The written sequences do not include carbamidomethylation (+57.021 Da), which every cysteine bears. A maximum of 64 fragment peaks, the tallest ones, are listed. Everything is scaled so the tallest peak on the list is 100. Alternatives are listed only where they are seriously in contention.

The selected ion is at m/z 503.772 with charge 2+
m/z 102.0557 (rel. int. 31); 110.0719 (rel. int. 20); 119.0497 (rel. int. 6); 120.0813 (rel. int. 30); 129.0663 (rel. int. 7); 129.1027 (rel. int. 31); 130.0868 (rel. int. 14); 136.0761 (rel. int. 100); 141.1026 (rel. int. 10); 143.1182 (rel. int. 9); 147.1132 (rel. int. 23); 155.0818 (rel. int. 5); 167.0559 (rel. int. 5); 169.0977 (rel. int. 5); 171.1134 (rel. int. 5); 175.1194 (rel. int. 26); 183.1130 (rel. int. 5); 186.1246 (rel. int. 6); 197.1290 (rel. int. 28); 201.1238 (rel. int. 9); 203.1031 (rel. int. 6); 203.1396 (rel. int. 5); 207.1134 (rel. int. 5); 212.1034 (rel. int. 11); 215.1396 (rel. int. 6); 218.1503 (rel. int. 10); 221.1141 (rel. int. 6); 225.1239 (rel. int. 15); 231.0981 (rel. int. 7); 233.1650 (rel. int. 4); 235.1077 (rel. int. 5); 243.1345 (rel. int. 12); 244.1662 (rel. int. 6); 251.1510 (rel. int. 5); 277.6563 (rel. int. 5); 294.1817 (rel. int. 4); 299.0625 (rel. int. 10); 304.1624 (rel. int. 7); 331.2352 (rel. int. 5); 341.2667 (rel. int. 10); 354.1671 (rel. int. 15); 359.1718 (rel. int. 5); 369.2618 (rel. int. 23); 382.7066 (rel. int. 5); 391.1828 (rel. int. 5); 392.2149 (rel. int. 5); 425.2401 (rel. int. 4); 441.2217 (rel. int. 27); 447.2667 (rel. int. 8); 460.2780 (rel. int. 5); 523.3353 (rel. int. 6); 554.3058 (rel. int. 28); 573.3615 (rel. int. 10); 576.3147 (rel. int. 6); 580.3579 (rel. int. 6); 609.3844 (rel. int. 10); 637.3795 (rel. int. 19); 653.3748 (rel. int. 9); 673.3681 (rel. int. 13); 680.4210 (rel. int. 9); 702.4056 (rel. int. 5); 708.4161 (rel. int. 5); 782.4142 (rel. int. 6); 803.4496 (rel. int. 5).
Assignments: y1 (175.1194), y2 (304.1624), y3 (441.2217), y4 (554.3058), y4(2+) (277.6563), y5 (653.3748), y6 (782.4142), b2 (225.1239), b3 (354.1671), y6-H2O(2+) (382.7066), b2-H2O (207.1134), a2 (197.1290), imm E (102.0557), imm H (110.0719)
Putative IDs:
1) [-17.0265]-QIEVLHER | near certain
Modifications: cyclisation to pyroglutamate on the N-terminus | Elemental formula: C44H71N13O14 | Monoisotopic mass: 1005.5243 Da | Share of listed intensity explained: 30% | Cleavages seen: 6 of 7 | Observed mass: 1005.529 Da

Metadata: The sample under study is from Equus caballus. Experimental condition: material: synovial fluid; extract: ProteoMiner depleted. Cleavage enzyme: trypsin. Mass spectrometer used: Q Exactive.